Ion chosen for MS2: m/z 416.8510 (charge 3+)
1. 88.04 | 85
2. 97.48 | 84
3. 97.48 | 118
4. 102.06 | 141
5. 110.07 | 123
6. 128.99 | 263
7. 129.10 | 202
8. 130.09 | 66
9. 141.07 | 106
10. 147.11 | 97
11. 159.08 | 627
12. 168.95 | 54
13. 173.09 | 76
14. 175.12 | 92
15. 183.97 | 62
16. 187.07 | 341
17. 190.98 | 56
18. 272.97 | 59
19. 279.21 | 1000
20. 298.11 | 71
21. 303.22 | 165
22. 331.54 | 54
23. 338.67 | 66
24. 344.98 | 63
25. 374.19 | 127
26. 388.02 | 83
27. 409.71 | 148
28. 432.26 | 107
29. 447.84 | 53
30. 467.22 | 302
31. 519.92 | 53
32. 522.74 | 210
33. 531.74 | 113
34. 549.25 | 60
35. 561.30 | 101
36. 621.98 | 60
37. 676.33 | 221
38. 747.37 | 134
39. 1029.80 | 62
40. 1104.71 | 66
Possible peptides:
- DAEDAADEEKR (confidence 99%)
Molecular formula: C48H77N15O24; Precursor mass error: +3.7 ppm; Matched intensity: 51%; Cleavages seen: 9 of 10; Measured neutral mass: 1247.531 Da
Ions assigned:
ion	m/z
y1	175.12
y2	303.22
y3	432.26
y4	561.30
y5	676.33
y5^2	338.67
y6	747.37
y6^2	374.19
y7^2	409.71
y8^2	467.22
y9^2	531.74
b2	187.07
y9-18^2	522.74
b3-18	298.11
a1	88.04
a2	159.08
immonium E	102.06

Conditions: Peptides were generated by digestion with trypsin. Instrument: Q Exactive (fragmentation by HCD).